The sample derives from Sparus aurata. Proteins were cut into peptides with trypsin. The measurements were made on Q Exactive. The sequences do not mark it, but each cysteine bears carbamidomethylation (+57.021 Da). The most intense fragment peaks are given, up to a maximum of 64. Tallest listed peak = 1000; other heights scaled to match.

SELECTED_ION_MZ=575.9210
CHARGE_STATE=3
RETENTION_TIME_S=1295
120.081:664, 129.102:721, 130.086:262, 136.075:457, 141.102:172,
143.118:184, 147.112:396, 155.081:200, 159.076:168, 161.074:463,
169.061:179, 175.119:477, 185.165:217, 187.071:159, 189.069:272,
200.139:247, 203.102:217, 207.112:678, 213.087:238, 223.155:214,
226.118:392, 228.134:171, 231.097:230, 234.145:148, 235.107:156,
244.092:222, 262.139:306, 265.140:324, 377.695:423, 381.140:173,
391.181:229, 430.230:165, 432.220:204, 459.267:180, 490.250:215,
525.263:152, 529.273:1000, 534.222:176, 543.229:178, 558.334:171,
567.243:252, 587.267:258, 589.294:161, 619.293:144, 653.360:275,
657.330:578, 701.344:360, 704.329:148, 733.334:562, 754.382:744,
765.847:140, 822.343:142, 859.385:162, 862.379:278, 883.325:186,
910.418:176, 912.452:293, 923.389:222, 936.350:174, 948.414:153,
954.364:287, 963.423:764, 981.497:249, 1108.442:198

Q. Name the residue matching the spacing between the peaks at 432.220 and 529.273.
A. Subtraction gives 97.053, which matches the residue mass of proline (P) (97.053).

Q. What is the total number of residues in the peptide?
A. 16 residues in total.

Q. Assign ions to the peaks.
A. 175.119: y1+ +R; 432.220: y3+ +QE; 529.273: y4+ +P; 265.140: y4++; 657.330: y6+ +GA; 754.382: y7+ +P; 377.695: y7++; 912.452: y9+ +SA; 525.263: y10++ +H; 187.071: b2+ +EG; 169.061: b2-H2O+; 883.325: b8-H2O+; 954.364: b9-H2O+; 1108.442: b11-H2O+; 159.076: a2+; 226.118: internal-APG

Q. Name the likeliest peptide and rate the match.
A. EGTEEMHSAPGAPQER - 99%